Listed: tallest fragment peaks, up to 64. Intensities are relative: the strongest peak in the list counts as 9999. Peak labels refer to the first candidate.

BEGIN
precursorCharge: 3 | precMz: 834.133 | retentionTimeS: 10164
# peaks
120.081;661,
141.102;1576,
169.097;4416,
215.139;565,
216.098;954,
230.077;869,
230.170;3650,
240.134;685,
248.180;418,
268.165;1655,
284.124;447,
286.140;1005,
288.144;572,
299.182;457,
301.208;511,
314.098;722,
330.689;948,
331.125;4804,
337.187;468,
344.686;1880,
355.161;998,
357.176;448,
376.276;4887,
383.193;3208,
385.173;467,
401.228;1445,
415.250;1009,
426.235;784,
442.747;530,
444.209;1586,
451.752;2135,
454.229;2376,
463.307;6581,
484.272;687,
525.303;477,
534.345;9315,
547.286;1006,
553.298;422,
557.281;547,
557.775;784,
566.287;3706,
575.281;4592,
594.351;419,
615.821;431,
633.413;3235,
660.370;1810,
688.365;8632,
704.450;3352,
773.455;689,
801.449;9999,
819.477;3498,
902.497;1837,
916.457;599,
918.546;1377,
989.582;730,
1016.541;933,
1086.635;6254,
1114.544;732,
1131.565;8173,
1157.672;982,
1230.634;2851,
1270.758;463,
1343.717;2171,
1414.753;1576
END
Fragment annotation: 141.102 -> int AP-CO | 169.097 -> int AP | 215.139 -> int IT | 216.098 -> int TN | 230.077 -> int ND | 230.170 -> intact tag | 240.134 -> int APA | 268.165 -> int PAV | 286.140 -> int AVD | 301.208 -> b(1) | 331.125 -> int TND | 357.176 -> int AVDA | 376.276 -> y(1) | 383.193 -> int PAVD | 415.250 -> b(2) | 444.209 -> int ITND | 454.229 -> int PAVDA | 463.307 -> y(2) | 534.345 -> y(3) | 547.286 -> a(3) | 553.298 -> int PAVDAV | 575.281 -> b(3) | 633.413 -> y(4) | 660.370 -> a(4) | 688.365 -> b(4) | 704.450 -> y(5) | 773.455 -> a(5) | 801.449 -> b(5) | 819.477 -> y(6) | 902.497 -> b(6) | 918.546 -> y(7) | 989.582 -> y(8) | 1016.541 -> b(7) | 1086.635 -> y(9) | 1114.544 -> b(8)-NH3 | 1131.565 -> b(8) | 1157.672 -> y(10) | 1230.634 -> b(9) | 1270.758 -> y(11) | 1343.717 -> b(10) | 1414.753 -> b(11)
Rank 1: [TMT6plex]-ANC[Carbamidomethyl]IITNDVLAPAVDAVASK[TMT6plex], probability 99%
Elemental formula: C103[13C]8H188N26[15N]2O34S
Monoisotopic mass: 2499.3773 Da
Explained intensity: 85%
Bonds covered: 19 of 19
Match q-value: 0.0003
Protein: Acyl-coenzyme A synthetase ACSM3, mitochondrial (ACSM3, Q53FZ2)
Position in protein: 168-187
Observed mass: 2499.377 Da

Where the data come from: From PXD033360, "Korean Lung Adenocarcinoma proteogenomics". Sample organism: Homo sapiens. For digestion, trypsin was used. Fragment spectra were generated by HCD and measured on Q Exactive.